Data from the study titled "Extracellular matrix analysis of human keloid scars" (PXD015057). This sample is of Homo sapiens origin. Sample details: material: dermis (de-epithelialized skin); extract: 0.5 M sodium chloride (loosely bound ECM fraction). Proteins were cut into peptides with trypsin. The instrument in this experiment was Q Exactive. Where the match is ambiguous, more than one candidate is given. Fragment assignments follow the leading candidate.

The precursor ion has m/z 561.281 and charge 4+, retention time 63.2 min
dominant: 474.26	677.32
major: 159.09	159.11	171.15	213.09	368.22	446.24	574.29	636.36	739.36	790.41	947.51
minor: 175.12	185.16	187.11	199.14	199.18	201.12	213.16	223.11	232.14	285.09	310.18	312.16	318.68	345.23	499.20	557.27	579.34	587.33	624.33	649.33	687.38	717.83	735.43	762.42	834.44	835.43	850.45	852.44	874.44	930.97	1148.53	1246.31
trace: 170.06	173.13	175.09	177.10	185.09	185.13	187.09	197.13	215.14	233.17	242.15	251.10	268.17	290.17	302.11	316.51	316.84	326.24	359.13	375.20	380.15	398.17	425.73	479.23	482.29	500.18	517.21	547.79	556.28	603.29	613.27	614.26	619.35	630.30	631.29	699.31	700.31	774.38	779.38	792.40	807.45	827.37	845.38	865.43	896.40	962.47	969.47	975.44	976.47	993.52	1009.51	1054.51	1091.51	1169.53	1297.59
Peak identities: 159.09 (imm(W)); 175.12 (y1); 185.09 (int PD-CO); 213.09 (int PD); 232.14 (y2); 251.10 (a2); 290.17 (y5++); 302.11 (int WD); 312.16 (int PDV); 316.51 (y9+++); 318.68 (y6++); 345.23 (y3); 359.13 (int WDG); 368.22 (y7++); 425.73 (y8++); 474.26 (y9++); 482.29 (y4); 547.79 (y10++); 579.34 (y5); 603.29 (int PDVGPH); 636.36 (y6); 649.33 (a5); 677.32 (b5); 735.43 (y7); 790.41 (b6); 850.45 (y8); 947.51 (y9); 1091.51 (b8); 1148.53 (b9)
First choice: YDRLEIWDGFPDVGPHIGR - 0.99
Mods: none; Formula: C103H148N28O29; Bond coverage: 13 of 18; Protein's organism: Homo sapiens; Order not shown by the fragments: Y1-E5, W7-D8